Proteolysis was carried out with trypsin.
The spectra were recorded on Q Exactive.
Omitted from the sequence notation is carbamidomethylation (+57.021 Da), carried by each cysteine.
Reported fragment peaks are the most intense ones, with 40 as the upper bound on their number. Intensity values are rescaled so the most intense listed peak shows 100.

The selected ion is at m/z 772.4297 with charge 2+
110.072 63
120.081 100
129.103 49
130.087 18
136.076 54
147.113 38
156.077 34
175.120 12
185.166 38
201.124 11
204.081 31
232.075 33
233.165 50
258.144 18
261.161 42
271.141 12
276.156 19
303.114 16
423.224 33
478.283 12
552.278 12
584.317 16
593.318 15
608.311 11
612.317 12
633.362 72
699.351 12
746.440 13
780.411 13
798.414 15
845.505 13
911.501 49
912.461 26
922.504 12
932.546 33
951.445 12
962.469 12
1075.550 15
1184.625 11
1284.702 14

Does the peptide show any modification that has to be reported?
Nope.

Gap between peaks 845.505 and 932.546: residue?
Spacing 87.041 -> serine (S), residue mass 87.032.

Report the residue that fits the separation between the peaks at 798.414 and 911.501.
gap=113.087; residue=leucine or isoleucine (L/I); residue mass=113.084

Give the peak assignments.
110.07 Imm-H
120.08 Imm-F
129.10 y1-H2O
130.09 y1-NH3
147.11 y1
233.17 a2
258.14 y2-H2O
261.16 b2
276.16 y2
423.22 y3
584.32 y10-NH3^2
612.32 b5
633.36 y5
699.35 b6
746.44 y6
780.41 b7-H2O
798.41 b7
845.51 y7
911.50 b8
932.55 y8
1184.63 y10

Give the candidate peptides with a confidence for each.
- FLVDHSVLPLFEK (prob. 99%)